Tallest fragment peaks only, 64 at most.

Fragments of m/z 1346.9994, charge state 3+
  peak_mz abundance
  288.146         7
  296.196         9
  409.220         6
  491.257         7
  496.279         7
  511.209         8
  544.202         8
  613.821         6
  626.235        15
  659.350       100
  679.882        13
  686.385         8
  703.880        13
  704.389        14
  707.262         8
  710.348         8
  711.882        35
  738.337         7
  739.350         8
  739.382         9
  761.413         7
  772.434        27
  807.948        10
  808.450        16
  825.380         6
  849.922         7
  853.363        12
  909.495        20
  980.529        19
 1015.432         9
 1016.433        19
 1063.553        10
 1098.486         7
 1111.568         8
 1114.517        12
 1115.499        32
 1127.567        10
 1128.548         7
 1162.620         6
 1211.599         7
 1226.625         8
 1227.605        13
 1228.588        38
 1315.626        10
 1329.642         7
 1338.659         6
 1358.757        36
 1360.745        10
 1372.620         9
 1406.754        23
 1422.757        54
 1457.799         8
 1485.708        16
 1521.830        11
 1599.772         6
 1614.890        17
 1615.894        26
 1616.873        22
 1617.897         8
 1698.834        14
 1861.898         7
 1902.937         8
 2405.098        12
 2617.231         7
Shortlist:
1. HVC(+57.02)NN(+0.98)LNYVISGINVYNQDADIVPVVM(+15.99)AHLPAGTSAR	uncertain
2. HVC(+57.02)NNLN(+0.98)YVISGINVYNQDADIVPVVM(+15.99)AHLPAGTSAR	outside chance
Positional isomers that this scan does not fully resolve.
Source protein: Egg-specific protein (693022, Q17219) | Measured neutral mass: 4037.976 Da
Labelled peaks, assuming the first: VPV internal = 296.20, y5 = 491.26, b4 = 511.21, y12^2 = 613.82, b5 = 626.24, y7 = 659.35, y14-CH4SO^2 = 679.88, y14^2 = 711.88, y15^2 = 761.41, y8 = 772.43, b15^2 = 849.92, b7 = 853.36, y9 = 909.50, y10 = 980.53, b8 = 1016.43, b9-NH3 = 1098.49, b9 = 1115.50, y11 = 1127.57, y23-H2O^2 = 1211.60, y12 = 1226.63, b10 = 1228.59, b11 = 1315.63, y14-CH4SO = 1358.76, b12 = 1372.62, y14 = 1422.76, b13 = 1485.71, y15 = 1521.83, b14 = 1599.77, y16-NH3 = 1617.90, b15 = 1698.83, b16 = 1861.90, b21 = 2405.10, b23 = 2617.23

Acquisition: The specimen is from Bombyx mori. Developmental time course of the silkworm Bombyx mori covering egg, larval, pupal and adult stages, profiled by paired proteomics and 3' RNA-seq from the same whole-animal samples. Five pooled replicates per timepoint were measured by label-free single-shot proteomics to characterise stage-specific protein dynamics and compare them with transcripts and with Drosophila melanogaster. Experimental condition: material: whole animal; time: egg, freshly laid (white); stage: egg. The sample was digested using trypsin. Spectra were recorded on Orbitrap Exploris 480 using HCD fragmentation.